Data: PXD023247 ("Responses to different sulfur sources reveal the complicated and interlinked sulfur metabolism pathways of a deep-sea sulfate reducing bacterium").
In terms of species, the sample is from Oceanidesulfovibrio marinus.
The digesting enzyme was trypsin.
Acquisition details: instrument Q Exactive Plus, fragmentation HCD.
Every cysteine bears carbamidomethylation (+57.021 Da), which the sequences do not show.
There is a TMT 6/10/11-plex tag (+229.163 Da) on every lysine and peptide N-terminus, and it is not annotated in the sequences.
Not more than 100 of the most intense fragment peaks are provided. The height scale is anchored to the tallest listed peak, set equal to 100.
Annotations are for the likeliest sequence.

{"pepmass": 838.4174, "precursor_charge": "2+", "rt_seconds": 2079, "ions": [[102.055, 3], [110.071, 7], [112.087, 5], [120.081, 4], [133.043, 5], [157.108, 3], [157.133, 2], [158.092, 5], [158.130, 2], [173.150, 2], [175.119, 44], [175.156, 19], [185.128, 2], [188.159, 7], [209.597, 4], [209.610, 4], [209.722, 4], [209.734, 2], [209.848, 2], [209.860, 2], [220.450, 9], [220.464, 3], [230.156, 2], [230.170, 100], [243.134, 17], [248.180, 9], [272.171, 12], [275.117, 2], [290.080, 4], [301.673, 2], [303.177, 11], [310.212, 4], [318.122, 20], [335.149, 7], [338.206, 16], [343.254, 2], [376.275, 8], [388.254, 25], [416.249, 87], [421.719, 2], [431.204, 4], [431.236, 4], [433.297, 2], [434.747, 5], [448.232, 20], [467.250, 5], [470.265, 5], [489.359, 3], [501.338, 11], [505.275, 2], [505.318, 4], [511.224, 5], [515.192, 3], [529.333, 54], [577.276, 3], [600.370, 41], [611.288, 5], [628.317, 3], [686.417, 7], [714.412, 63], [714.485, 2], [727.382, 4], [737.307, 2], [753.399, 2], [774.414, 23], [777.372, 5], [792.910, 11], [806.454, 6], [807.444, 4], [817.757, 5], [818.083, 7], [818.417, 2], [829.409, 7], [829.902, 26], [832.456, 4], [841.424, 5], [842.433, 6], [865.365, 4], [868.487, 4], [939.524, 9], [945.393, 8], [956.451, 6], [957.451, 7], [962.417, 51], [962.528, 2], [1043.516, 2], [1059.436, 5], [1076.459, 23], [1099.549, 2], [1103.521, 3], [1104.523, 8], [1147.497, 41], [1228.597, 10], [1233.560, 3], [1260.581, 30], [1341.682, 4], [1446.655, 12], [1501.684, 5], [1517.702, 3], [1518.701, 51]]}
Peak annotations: 102.06 immonium E; 112.09 immonium R-NH3; 133.04 immonium C(cam); 157.11 y1-H2O; 157.13 int IA-CO; 158.09 y1-NH3; 175.12 y1; 185.13 int IA; 230.17 cleaved tag; 243.13 int EI; 290.08 int CE; 318.12 y2-NH3; 335.15 y2; 388.25 a1; 416.25 b1; 431.20 y3-NH3; 448.23 y3; 501.34 a2; 515.19 int PGACE; 529.33 b2; 577.28 y4; 600.37 b3; 686.42 a4; 714.41 b4; 737.31 y5; 829.41 parent-H2O++; 829.90 parent-NH3++; 865.37 y7; 868.49 b6; 939.52 b7; 945.39 y8-NH3; 962.42 y8; 1059.44 y9-NH3; 1076.46 y9; 1099.55 b8; 1147.50 y10; 1228.60 b9; 1260.58 y11; 1341.68 b10
Interpretation: WIANPGACEICR
ID confidence: 99%
Modified residues: only the fixed ones
Elemental formula: C69[13C]4H115N20[15N]O20S2
Matched intensity: 67%
Bonds covered: 11 of 11
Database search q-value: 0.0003
From protein: Uncharacterized protein (E8L03_16285, A0ABX6NIJ7)
Protein's organism: Oceanidesulfovibrio marinus
Neutral mass: 1674.820 Da
Order not fixed by the main ion series: none